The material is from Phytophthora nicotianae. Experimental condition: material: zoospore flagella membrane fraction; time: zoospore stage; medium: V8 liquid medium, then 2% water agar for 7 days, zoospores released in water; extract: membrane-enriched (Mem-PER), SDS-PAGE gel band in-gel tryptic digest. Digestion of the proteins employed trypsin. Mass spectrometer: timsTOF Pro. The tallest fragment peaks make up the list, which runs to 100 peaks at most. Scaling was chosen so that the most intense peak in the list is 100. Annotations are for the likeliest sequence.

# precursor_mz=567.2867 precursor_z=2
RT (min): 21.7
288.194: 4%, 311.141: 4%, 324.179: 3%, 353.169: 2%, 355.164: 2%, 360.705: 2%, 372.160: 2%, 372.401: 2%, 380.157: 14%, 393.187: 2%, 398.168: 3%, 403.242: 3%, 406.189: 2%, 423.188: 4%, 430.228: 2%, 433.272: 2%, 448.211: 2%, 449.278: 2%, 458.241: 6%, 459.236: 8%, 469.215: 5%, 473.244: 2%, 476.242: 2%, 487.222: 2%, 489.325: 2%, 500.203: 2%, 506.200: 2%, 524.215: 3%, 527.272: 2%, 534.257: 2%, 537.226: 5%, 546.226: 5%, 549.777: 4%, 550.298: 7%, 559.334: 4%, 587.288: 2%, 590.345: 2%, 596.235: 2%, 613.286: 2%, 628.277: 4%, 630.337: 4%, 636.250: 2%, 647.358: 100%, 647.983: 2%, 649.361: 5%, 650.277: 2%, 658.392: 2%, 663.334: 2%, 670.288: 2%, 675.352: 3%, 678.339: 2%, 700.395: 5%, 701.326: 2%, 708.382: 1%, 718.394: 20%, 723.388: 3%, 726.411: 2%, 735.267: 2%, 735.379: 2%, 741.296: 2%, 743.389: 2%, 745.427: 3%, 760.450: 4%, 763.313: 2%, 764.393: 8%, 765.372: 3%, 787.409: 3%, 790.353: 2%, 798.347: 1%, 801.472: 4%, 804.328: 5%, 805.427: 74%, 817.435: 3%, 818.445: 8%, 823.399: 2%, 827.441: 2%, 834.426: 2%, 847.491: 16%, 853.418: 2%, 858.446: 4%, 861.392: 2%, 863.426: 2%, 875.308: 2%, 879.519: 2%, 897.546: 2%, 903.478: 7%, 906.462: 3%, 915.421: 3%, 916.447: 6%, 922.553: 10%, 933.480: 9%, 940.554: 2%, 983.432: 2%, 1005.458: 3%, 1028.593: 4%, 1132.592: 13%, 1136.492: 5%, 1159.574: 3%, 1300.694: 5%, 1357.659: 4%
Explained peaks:
550.298	y4
647.358	y5 +P
324.179	y5++
718.394	y6 +A
805.427	y7 +S
933.480	y8 +Q
487.222	b5
630.337	y5-NH3
700.395	y6-H2O
787.409	y7-H2O
916.447	y8-NH3
458.241	y8-H2O++
311.141	b3-H2O
398.168	b4-H2O
469.215	b5-H2O
473.244	internal PFDL
Interpretation: EAQSAPFDLR [99%]
Chemical formula: C49H76N14O17 | Calculated mass: 1132.5513 Da | Mass error: +6.7 ppm | Backbone bonds with an ion: 5 of 9 | Neutral mass: 1132.559 Da | Order not fixed by the main ion series: E1-A2, F7-R10